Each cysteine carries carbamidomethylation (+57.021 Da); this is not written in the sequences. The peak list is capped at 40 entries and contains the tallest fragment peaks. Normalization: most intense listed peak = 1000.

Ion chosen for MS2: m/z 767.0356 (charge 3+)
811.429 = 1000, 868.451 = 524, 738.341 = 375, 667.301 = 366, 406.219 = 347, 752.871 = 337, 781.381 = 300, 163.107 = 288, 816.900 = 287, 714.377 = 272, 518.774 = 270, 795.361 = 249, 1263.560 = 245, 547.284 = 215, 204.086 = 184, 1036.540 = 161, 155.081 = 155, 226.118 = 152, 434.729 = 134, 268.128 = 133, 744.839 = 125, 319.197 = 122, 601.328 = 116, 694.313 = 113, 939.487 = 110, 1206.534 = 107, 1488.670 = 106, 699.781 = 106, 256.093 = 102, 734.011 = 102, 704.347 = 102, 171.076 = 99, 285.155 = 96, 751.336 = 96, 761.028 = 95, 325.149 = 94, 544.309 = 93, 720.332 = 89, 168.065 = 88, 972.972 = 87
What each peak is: no ion series assigned
Peptide call: unassigned
Neutral mass: 2298.085 Da

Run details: The proteins underwent trypsin digestion. Which fragmentation method? HCD.